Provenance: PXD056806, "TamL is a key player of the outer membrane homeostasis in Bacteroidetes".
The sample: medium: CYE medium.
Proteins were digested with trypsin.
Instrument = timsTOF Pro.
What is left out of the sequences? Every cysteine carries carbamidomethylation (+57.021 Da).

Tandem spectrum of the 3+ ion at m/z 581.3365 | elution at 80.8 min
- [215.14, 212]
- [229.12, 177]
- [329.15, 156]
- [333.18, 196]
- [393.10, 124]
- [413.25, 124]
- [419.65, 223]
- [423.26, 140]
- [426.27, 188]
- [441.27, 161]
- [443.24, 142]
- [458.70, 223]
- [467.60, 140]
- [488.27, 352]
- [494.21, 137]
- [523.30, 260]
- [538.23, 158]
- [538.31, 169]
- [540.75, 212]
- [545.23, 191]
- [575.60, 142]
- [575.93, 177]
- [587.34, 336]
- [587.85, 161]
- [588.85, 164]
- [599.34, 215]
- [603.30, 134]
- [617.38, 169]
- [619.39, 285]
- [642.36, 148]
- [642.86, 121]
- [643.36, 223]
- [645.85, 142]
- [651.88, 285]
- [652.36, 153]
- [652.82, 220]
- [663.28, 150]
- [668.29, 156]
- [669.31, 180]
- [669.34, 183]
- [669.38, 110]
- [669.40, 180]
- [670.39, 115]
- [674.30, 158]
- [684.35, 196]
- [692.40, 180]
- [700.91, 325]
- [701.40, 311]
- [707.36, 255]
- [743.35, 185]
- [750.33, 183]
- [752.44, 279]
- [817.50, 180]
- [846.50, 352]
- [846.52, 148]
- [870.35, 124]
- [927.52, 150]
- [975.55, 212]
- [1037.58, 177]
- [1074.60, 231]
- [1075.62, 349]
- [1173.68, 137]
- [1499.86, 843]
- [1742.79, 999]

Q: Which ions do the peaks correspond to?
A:
  215.14 a2
  423.26 b4-H2O
  441.27 b4
  488.27 y8++
  587.34 y10++
  642.36 y11-H2O++
  642.86 y11-NH3++
  692.40 y12-NH3++
  700.91 y12++
  846.50 y7
  975.55 y8
  1074.60 y9
  1173.68 y10
  1499.86 y13

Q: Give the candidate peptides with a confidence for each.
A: ELVVQVVEEVEKLTK - very strong